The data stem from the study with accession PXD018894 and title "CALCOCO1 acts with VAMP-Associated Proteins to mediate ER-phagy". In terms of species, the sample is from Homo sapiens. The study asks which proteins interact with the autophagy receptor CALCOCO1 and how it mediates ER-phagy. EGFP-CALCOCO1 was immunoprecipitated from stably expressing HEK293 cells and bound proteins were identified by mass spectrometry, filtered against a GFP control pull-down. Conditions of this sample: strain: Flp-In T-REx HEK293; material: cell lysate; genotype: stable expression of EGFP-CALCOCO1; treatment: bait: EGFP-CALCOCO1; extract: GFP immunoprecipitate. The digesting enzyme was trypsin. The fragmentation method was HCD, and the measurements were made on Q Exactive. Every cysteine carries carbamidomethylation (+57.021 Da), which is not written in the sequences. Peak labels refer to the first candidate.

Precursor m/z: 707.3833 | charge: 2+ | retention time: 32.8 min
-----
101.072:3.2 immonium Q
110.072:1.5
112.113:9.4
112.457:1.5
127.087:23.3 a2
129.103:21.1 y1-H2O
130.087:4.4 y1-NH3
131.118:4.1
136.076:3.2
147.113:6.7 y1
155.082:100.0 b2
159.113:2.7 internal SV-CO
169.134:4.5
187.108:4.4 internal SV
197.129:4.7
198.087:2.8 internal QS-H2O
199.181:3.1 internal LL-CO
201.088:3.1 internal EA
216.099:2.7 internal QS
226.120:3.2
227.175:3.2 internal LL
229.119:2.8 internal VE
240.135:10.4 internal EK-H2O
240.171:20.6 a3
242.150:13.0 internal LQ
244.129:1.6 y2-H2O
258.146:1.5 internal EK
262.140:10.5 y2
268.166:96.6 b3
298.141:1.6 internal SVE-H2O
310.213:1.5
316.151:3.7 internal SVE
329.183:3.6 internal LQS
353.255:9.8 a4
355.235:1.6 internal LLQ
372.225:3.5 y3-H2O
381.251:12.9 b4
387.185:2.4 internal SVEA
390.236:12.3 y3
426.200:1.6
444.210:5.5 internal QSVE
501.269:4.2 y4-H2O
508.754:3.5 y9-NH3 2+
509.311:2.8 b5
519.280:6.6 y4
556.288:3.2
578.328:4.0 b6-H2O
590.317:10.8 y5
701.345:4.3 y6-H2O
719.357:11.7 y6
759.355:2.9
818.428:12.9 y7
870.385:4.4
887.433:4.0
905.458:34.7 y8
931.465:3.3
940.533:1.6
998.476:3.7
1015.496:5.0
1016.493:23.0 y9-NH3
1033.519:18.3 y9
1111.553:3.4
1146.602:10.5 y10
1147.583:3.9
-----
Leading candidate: (+26)-AGLLQSVEAEKDK (0.90)
Modifications: an acetaldehyde adduct on the N-terminus
Calculated monoisotopic mass: 1412.7511 Da
Precursor error: +0.7 ppm
Explained intensity: 88%
Bond coverage: 11 of 12
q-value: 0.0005
Source protein: Calcium-binding and coiled-coil domain-containing protein 1 (CALCOCO1, Q9P1Z2)
Organism: Homo sapiens
Residues whose order the peaks leave open: A1-G2